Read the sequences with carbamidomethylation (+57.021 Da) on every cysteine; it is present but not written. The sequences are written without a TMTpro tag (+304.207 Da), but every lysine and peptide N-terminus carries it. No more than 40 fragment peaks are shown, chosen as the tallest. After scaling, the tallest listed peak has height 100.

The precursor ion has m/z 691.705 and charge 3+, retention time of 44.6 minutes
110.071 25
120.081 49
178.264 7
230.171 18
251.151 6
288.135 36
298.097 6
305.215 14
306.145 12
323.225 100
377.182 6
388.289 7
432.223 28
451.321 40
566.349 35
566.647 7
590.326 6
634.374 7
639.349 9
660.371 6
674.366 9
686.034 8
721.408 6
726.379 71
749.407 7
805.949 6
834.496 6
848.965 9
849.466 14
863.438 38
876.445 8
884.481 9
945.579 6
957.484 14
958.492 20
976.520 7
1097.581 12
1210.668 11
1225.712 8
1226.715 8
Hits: {"GTFASLSELHCDK": "90%"}
PTMs: only the fixed ones | Formula: C78[13C]14H147N19[15N]4O28S | Calculated mass: 2072.0858 Da | Share of listed intensity explained: 58% | Residues whose order the peaks leave open: G1-E8
Marked peaks:
- y1 +K, 451.321
- y2 +D, 566.349
- y3 +C, 726.379
- y4 +H, 863.438
- y4++, 432.223
- y5 +L, 976.520
- b8, 1097.581
- b9 +L, 1210.668
- b10++ +H, 674.366
- prec-NH3+++, 686.034
- LH internal, 251.151
- FAS-H2O internal, 288.135
- HC internal, 298.097
- FAS internal, 306.145
- imm H, 110.071
- imm F, 120.081
- tag ion, 305.215

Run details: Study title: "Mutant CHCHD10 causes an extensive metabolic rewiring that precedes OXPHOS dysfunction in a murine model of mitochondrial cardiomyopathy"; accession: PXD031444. Taxonomy: Mus musculus. Sample details: material: heart. Digested with trypsin. Instrument and fragmentation method: Orbitrap Fusion Lumos, HCD.